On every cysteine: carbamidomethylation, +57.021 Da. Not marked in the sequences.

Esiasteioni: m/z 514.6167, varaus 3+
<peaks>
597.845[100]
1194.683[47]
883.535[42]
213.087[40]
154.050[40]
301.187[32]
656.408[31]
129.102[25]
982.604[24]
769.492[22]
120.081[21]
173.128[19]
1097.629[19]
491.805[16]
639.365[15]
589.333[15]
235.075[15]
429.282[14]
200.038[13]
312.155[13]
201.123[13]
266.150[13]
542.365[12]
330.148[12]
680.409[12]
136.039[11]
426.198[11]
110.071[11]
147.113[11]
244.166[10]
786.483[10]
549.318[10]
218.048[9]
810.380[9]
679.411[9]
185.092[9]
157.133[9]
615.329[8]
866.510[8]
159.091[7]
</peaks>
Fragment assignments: {"y11++": 597.845, "y11+": 1194.683, "y8+": 883.535, "internal-PD": 213.087, "y3+": 301.187, "y6+": 656.408, "y1-H2O+": 129.102, "y9+": 982.604, "y7+": 769.492, "a2+": 173.128, "y10+": 1097.629, "y9++": 491.805, "y11-NH3++": 589.333, "internal-SM[Oxidation]": 235.075, "y4+": 429.282, "internal-PDV": 312.155, "b2+": 201.123, "y5+": 542.365, "b3-H2O+": 330.148, "internal-PDVN": 426.198, "y1+": 147.113, "y2+": 244.166, "y10++": 549.318, "internal-PD-CO": 185.092, "y8-NH3+": 866.510}
Possible sequences:
- ISM[Oxidation]PDVNLNLKGPK (confident, 99%)
Modified residues: oxidation on M3 | Formula: C67H116N18O21S | Monoisotopic mass: 1540.8283 Da | Error: -0.0 ppm | Share of listed intensity explained: 74% | Bonds covered: 12 of 13 | Organism: Homo sapiens | Neutral mass: 1540.828 Da

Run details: This one is from Homo sapiens. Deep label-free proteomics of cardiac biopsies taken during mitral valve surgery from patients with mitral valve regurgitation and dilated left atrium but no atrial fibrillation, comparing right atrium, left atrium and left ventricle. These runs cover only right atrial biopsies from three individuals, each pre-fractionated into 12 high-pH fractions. Peptides were generated by digestion with trypsin. Acquisition: HCD on Q Exactive.